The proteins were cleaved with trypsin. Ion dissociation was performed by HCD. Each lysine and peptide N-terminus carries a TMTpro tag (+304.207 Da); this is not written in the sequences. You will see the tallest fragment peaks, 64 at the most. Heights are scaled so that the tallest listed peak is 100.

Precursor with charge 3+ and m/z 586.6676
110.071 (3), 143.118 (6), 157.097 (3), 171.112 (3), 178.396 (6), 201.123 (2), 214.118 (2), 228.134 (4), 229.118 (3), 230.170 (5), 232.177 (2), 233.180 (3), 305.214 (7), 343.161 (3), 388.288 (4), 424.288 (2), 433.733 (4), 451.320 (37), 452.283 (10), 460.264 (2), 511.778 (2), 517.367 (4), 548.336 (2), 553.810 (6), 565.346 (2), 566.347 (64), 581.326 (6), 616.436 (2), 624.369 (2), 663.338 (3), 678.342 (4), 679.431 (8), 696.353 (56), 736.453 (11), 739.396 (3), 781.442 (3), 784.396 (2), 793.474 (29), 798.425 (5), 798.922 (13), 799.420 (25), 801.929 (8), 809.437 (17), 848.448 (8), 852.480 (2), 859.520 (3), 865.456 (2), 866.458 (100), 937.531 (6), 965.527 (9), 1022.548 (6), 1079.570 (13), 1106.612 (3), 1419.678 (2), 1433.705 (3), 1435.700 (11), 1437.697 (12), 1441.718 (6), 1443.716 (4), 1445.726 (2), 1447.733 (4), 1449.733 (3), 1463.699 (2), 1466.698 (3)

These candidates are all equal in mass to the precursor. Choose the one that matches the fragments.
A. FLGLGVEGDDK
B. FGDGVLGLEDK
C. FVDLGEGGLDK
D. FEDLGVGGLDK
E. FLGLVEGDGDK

Final answer: D, FEDLGVGGLDK.

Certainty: almost certain, 99%
Ion assignments: 866.458 is b5, 566.347 is y2, 696.353 is b3, 451.320 is y1, 793.474 is y5, 809.437 is b4, 1079.570 is b8, 736.453 is y4, 452.283 is b1, 965.527 is b6, 679.431 is y3, 848.448 is b5-18, 305.214 is whole tag, 143.118 is internal-LG-28, 581.326 is b2, 937.531 is a6, 1022.548 is b7, 228.134 is internal-GGL, 678.342 is b3-18, 343.161 is internal-GGLD, 157.097 is internal-GV, 171.112 is internal-LG, 229.118 is internal-DL, 781.442 is a4, 214.118 is internal-GVG, 424.288 is a1, 201.123 is internal-DL-28, 548.336 is y2-18